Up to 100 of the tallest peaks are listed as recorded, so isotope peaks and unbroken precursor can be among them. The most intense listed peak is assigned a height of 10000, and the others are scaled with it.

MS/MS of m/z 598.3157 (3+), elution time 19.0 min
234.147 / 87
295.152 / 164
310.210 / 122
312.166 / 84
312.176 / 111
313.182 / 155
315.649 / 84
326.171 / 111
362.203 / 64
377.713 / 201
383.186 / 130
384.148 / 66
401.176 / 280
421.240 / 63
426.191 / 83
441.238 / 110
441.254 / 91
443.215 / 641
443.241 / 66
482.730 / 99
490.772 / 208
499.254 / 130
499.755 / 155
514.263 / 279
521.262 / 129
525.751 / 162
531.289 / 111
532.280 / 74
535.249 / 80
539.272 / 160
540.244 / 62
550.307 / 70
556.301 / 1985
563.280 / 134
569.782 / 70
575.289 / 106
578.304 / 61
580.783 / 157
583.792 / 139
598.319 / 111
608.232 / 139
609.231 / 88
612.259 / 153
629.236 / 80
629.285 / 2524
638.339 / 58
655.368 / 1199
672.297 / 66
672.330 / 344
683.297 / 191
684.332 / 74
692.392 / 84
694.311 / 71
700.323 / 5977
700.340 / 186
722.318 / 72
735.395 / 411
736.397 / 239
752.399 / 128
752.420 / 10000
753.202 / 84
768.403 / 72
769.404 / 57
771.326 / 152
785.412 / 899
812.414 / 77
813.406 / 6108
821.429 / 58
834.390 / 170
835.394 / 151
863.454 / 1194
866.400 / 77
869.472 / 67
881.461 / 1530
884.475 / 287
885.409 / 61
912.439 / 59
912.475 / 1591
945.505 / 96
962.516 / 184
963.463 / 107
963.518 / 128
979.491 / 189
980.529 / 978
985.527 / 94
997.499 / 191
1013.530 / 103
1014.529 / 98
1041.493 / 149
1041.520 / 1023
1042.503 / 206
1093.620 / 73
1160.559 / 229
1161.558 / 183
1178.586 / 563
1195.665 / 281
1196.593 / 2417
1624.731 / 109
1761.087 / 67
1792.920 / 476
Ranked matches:
1. REDIDAIVEPVLMHR: 99%
Formula: C77H129N23O24S | Bond coverage: 11 of 14 | Source protein: ATPase associated with various cellular activities AAA_3 (Amuc_2119, B2UPQ0) | Taxon: Akkermansia muciniphila | Observed mass: 1791.925 Da | Order not fixed by the main ion series: R1-D3, H14-R15
Explained peaks: y6 752.420, b7 813.406, b6 700.323, b5 629.285, y4 556.301, b8 912.475, y7 881.461, y5 655.368, y7-H2O 863.454, b9 1041.520, y8 980.529, a7 785.412, y3 443.215, precursor 1792.920, y6-NH3 735.395, a6 672.330, a8 884.475, b3 401.176, b4 514.263, y6-NH3 isotope 736.397, y8^2 490.772, b6-NH3 683.297, y8-H2O 962.516, y2-NH3 295.152, y4-NH3 539.272, b5-NH3 612.259, b9^2 521.262, y8-H2O isotope 963.518, PVL internal 310.210, VEP internal 326.171, precursor^3 598.319, y2 312.176, y7^2 441.238, PVLM internal 441.254, y3-NH3 426.191, y9 1093.620, b10^2 569.782, b3-NH3 384.148, y5-NH3 638.339

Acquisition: Organism: Akkermansia muciniphila ATCC BAA-835. Digestion was done with trypsin. The spectra were recorded on timsTOF Pro.